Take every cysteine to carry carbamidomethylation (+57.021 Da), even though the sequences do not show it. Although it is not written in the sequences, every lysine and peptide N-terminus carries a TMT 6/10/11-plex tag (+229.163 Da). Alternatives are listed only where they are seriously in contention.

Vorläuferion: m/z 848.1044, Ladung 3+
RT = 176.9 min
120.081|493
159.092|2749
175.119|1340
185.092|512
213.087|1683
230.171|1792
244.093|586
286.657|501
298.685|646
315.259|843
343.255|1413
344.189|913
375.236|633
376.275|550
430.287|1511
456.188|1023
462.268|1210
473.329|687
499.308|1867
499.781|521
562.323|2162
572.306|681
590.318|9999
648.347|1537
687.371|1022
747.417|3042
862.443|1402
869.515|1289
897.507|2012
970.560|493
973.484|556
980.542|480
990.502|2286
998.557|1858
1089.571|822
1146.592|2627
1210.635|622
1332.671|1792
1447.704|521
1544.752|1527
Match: ISCPPLTPDWGVQDVWSSLR [0.99]
Bonds covered: 17 of 19; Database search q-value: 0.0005; Organism: Homo sapiens; Observed mass: 2541.291 Da; Peptide ends: one end was not made by the enzyme; Residues whose order the peaks leave open: P5-L6, S18-L19
Peak identities: 159.092 (imm W) | 175.119 (y1) | 185.092 (int. PD-CO) | 213.087 (int. PD) | 230.171 (intact tag) | 244.093 (int. QD) | 315.259 (a1) | 343.255 (b1) | 375.236 (y3) | 430.287 (b2) | 456.188 (int. PDWG) | 462.268 (y4) | 562.323 (a3) | 572.306 (b3-H2O) | 590.318 (b3) | 648.347 (y5) | 687.371 (b4) | 747.417 (y6) | 862.443 (y7) | 869.515 (a6) | 897.507 (b6) | 970.560 (a7) | 973.484 (y8-NH3) | 980.542 (b7-H2O) | 990.502 (y8) | 998.557 (b7) | 1089.571 (y9) | 1146.592 (y10) | 1210.635 (b9) | 1332.671 (y11) | 1447.704 (y12) | 1544.752 (y13)

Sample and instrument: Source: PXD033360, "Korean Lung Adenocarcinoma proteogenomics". The material is from Homo sapiens. Experimental condition: material: lung tissue; clinical group: never-smoker lung adenocarcinoma without EGFR or ALK alteration; extract: tryptic peptides, high-pH reversed-phase fraction, global proteome; fraction: 12. Digestion: trypsin. MS2 spectra: HCD, acquired on Q Exactive.